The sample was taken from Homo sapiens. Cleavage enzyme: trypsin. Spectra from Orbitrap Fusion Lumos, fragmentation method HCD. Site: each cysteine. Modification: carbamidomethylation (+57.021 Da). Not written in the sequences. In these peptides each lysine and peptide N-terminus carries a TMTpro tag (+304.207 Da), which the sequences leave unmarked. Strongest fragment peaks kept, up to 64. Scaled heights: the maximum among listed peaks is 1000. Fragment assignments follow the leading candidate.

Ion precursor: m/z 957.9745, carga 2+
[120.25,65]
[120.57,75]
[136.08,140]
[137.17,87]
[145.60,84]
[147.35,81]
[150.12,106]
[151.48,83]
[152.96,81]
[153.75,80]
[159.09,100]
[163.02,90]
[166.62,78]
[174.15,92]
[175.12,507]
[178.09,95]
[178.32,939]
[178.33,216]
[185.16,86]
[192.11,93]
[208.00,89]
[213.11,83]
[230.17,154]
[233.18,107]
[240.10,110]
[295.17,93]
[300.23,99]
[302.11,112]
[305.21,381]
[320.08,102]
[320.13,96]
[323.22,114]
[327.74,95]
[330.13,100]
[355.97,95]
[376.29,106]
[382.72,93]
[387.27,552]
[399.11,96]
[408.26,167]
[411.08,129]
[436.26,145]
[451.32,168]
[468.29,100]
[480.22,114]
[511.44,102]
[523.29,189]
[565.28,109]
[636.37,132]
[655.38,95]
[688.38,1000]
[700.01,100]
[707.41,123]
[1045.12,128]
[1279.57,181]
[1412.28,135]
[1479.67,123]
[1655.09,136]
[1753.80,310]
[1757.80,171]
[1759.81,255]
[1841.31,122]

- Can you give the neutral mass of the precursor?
  A neutral mass of 1913.934 Da follows from (m/z − 1.00728) × 2.

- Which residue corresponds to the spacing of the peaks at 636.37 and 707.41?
  That is a gap of 71.04, so it matches alanine (A) (residue mass 71.04).

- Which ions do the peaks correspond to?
  y1 +R at 175.12, y3 +IV at 387.27, y5 +WD at 688.38, y11 at 1279.57, y13 +SL at 1479.67, b1 +M at 436.26, b2 +S at 523.29, b3 +L at 636.37, b4 +A at 707.41, a1 at 408.26, Imm-W at 159.09, tag ion at 305.21

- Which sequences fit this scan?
  MSLASCGTDWDIVR [near certain]

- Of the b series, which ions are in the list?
  b1, b2, b3 and b4.

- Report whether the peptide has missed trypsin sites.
  No.

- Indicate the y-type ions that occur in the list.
  y1, y3, y5, y11 and y13.